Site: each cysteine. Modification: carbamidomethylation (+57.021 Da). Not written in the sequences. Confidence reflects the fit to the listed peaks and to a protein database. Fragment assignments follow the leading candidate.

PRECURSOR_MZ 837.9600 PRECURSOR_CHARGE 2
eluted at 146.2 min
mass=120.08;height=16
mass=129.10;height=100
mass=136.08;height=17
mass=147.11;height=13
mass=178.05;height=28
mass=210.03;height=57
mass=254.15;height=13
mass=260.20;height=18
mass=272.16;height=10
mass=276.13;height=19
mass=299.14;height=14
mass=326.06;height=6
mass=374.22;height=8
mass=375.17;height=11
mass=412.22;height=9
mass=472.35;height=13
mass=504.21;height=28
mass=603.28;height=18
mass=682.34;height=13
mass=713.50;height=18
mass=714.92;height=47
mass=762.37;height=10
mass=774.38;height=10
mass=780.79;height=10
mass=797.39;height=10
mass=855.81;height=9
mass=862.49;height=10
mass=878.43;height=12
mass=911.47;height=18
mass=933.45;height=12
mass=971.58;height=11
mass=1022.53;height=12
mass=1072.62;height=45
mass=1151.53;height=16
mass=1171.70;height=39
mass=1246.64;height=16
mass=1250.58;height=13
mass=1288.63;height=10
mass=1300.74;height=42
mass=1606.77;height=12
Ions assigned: y1-18 at 129.10, y1 at 147.11, y2 at 260.20, b3 at 375.17, y4 at 472.35, b4 at 504.21, b5 at 603.28, y7 at 713.50, y13^2 at 714.92, y9 at 971.58, y10 at 1072.62, y11 at 1171.70, y12 at 1300.74
Best candidate: DMKEVTEEGLALVLK
ID confidence: 90%
Modifications: none
Elemental formula: C73H127N17O25S
Monoisotopic mass: 1673.8910 Da
Precursor error: +8.6 ppm
Share of listed intensity explained: 51%
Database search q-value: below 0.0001
From protein: Probable multifunctional protein ADE2 (paic-1, Q10457)
Organism: Caenorhabditis elegans
Neutral mass: 1673.905 Da
Order not fixed by the main ion series: D1-M2, G9-A11, L12-V13

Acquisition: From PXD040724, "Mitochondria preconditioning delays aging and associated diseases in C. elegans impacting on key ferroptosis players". Sample from Caenorhabditis elegans. Conditions of this sample: material: whole worms; extract: tryptic digest of worm lysate. Enzymatic digestion was performed using trypsin. Measurements were performed with Q Exactive as the instrument.